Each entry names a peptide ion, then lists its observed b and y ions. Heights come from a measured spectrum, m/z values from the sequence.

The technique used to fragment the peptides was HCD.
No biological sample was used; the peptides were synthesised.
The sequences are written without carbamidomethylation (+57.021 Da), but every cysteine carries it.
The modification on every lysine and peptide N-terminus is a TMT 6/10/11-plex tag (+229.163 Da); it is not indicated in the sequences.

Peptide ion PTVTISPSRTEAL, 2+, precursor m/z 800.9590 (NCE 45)
132.102 : 140 "y1"
203.139 : 80 "y2"
428.271 : 759 "b2"
527.339 : 649 "b3"
584.848 : 50 "b9++"
589.330 : 70 "y5"
628.387 : 999 "b4"
735.412 : 40 "b12++"
741.471 : 380 "b5"
773.415 : 210 "y7"
828.503 : 460 "b6"
860.447 : 150 "y8"
973.531 : 80 "y9"
1012.588 : 60 "b8"
1074.579 : 130 "y10"
1173.647 : 70 "y11"
1274.695 : 70 "y12"

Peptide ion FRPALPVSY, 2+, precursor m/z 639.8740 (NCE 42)
182.081 : 450 "y1"
269.113 : 300 "y2"
351.218 : 330 "b4++"
368.182 : 20 "y3"
377.239 : 160 "b1"
407.760 : 270 "b5++"
456.287 : 999 "b6++"
465.234 : 100 "y4"
505.821 : 140 "b7++"
533.340 : 190 "b2"
549.337 : 70 "b8++"
630.393 : 110 "b3"
701.430 : 270 "b4"
746.408 : 10 "y7"
814.514 : 420 "b5"
902.509 : 20 "y8"
911.566 : 60 "b6"
1010.635 : 50 "b7"

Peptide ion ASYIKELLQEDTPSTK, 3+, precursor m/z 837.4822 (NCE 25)
301.207 : 77 "b1"
331.208 : 38 "y4++"
376.276 : 115 "y1"
477.323 : 38 "y2"
511.326 : 38 "b5++"
564.355 : 38 "y3"
575.847 : 154 "b6++"
632.389 : 269 "b7++"
661.408 : 615 "y4"
664.387 : 38 "b4"
688.931 : 461 "b8++"
752.961 : 346 "b9++"
762.456 : 538 "y5"
817.482 : 423 "b10++"
874.995 : 999 "b11++"
877.483 : 192 "y6"
925.519 : 768 "b12++"
1006.525 : 154 "y7"
1068.085 : 38 "b15++"
1105.620 : 115 "y15++"
1134.584 : 154 "y8"
1247.668 : 77 "y9"

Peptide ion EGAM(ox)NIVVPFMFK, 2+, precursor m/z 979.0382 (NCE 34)
359.213 : 160 "b1"
376.276 : 270 "y1"
416.234 : 50 "b2"
487.271 : 140 "b3"
523.344 : 170 "y2"
634.307 : 40 "b4"
654.385 : 110 "y3"
748.350 : 80 "b5"
801.453 : 30 "y4"
861.434 : 140 "b6"
898.506 : 999 "y5"
960.502 : 200 "b7"
997.574 : 210 "y6"
1059.571 : 220 "b8"
1096.643 : 140 "y7"
1209.727 : 30 "y8"
1323.770 : 30 "y9"

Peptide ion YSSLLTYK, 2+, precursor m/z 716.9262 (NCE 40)
376.276 : 999 "y1"
393.234 : 849 "b1"
480.266 : 509 "b2"
539.339 : 719 "y2"
567.298 : 989 "b3"
640.387 : 809 "y3"
680.382 : 939 "b4"
753.471 : 400 "y4"
793.466 : 629 "b5"
866.555 : 140 "y5"
894.513 : 290 "b6"
953.587 : 120 "y6"
1040.619 : 230 "y7"
1057.577 : 60 "b7"

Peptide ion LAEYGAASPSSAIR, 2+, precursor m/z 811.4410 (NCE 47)
175.119 : 999 "y1"
288.203 : 100 "y2"
343.254 : 989 "b1"
359.240 : 100 "y3"
414.291 : 519 "b2"
446.272 : 80 "y4"
533.304 : 20 "y5"
543.334 : 549 "b3"
630.357 : 120 "y6"
706.397 : 140 "b4"
717.389 : 40 "y7"
763.419 : 380 "b5"
788.426 : 30 "y8"
834.456 : 240 "b6"
859.463 : 20 "y9"
905.493 : 100 "b7"
916.485 : 50 "y10"
992.525 : 40 "b8"
1079.548 : 50 "y11"
1208.591 : 10 "y12"
1279.628 : 20 "y13"

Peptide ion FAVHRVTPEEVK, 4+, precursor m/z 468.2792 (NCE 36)
238.176 : 20 "y2++"
280.840 : 30 "b5+++"
313.862 : 20 "b6+++"
342.705 : 10 "b4++"
347.545 : 110 "b7+++"
376.276 : 999 "y1"
377.239 : 40 "b1"
379.896 : 40 "b8+++"
420.756 : 140 "b5++"
422.910 : 40 "b9+++"
448.276 : 140 "b2"
470.290 : 50 "b6++"
475.344 : 410 "y2"
520.814 : 360 "b7++"
547.344 : 90 "b3"
569.340 : 10 "b8++"
604.387 : 160 "y3"
633.861 : 509 "b9++"
662.383 : 20 "y9++"
698.383 : 310 "b10++"
733.429 : 30 "y4"

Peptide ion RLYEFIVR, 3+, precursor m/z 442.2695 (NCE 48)
175.119 : 999 "y1"
193.639 : 380 "b1++"
194.139 : 40 "y3++"
250.181 : 40 "b2++"
274.187 : 310 "y2"
331.713 : 110 "b3++"
386.271 : 130 "b1"
387.271 : 310 "y3"
396.234 : 430 "b4++"
469.768 : 40 "b5++"
470.269 : 30 "y7++"
499.355 : 50 "b2"
534.340 : 290 "y4"
662.419 : 60 "b3"
663.382 : 130 "y5"
791.461 : 220 "b4"
826.446 : 60 "y6"
939.530 : 70 "y7"

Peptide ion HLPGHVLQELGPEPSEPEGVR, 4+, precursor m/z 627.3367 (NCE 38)
175.119 : 170 "y1"
274.187 : 10 "y2"
279.156 : 160 "y5++"
331.209 : 230 "y3"
367.229 : 150 "b1"
386.227 : 789 "b5++"
414.238 : 40 "b9+++"
451.933 : 10 "b10+++"
460.251 : 100 "y4"
480.313 : 380 "b2"
492.303 : 440 "b7++"
556.332 : 599 "b8++"
557.304 : 929 "y5"
577.366 : 20 "b3"
620.854 : 999 "b9++"
634.387 : 80 "b4"
677.396 : 150 "b10++"
686.347 : 150 "y6"
705.906 : 330 "b11++"
754.433 : 20 "b12++"
771.446 : 160 "b5"
773.379 : 310 "y7"
818.954 : 60 "b13++"
870.432 : 729 "y8"
983.599 : 90 "b7"
999.474 : 30 "y9"
1096.527 : 30 "y10"
1153.548 : 20 "y11"
1240.700 : 20 "b9"
1353.784 : 10 "b10"
1410.806 : 10 "b11"

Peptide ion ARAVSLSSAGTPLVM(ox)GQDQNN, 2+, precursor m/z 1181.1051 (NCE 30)
247.104 : 83 "y2"
301.207 : 42 "b1"
375.162 : 42 "y3"
457.308 : 42 "b2"
490.189 : 42 "y4"
528.346 : 42 "b3"
618.248 : 42 "y5"
627.414 : 166 "b4"
675.269 : 83 "y6"
714.446 : 83 "b5"
720.922 : 125 "b13++"
770.456 : 166 "b14++"
822.305 : 125 "y7"
827.530 : 166 "b6"
843.974 : 42 "b15++"
914.562 : 125 "b7"
921.373 : 83 "y8"
936.514 : 125 "b17++"
994.028 : 458 "b18++"
1001.594 : 125 "b8"
1058.057 : 125 "b19++"
1072.631 : 291 "b9"
1115.078 : 250 "b20++"
1129.653 : 125 "b10"
1131.510 : 416 "y10"
1230.700 : 999 "b11"
1289.579 : 42 "y12"
1440.837 : 166 "b13"
1539.906 : 375 "b14"
1686.941 : 83 "b15"

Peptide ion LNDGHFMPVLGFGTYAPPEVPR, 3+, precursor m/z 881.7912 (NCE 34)
175.119 : 20 "y1"
272.172 : 110 "y2"
299.171 : 30 "y5++"
343.254 : 30 "b1"
347.698 : 70 "y6++"
371.240 : 100 "y3"
383.706 : 939 "b5++"
457.240 : 999 "b6++"
522.760 : 739 "b7++"
571.287 : 180 "b8++"
572.324 : 150 "b3"
597.336 : 60 "y5"
620.821 : 400 "b9++"
629.346 : 180 "b4"
677.363 : 170 "b10++"
694.388 : 599 "y6"
705.874 : 160 "b11++"
765.425 : 320 "y7"
766.405 : 340 "b5"
779.408 : 50 "b12++"
807.919 : 70 "b13++"
858.443 : 70 "b14++"
913.473 : 290 "b6"
928.489 : 180 "y8"
975.493 : 40 "b16++"
1029.536 : 110 "y9"
1044.513 : 430 "b7"
1086.558 : 340 "y10"
1233.626 : 130 "y11"
1240.635 : 40 "b9"
1290.648 : 440 "y12"
1403.732 : 200 "y13"
1410.740 : 30 "b11"
1599.853 : 180 "y15"

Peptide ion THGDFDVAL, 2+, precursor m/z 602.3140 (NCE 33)
132.102 : 20 "y1"
203.139 : 40 "y2"
320.666 : 60 "b4++"
394.200 : 40 "b5++"
451.714 : 999 "b6++"
468.277 : 20 "b2"
501.248 : 120 "b7++"
536.767 : 50 "b8++"
640.325 : 30 "b4"
902.421 : 110 "b6"
1001.489 : 20 "b7"

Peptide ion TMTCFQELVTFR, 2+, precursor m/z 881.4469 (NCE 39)
175.119 : 999 "y1"
322.187 : 200 "y2"
331.218 : 919 "b1"
423.235 : 280 "y3"
462.258 : 490 "b2"
522.303 : 170 "y4"
563.306 : 420 "b3"
635.388 : 549 "y5"
723.337 : 809 "b4"
764.430 : 170 "y6"
870.405 : 490 "b5"
892.489 : 170 "y7"
998.464 : 370 "b6"
1039.557 : 230 "y8"
1127.506 : 699 "b7"
1199.588 : 230 "y9"
1240.590 : 270 "b8"
1300.635 : 230 "y10"
1339.659 : 60 "b9"
1431.676 : 210 "y11"
1587.775 : 60 "b11"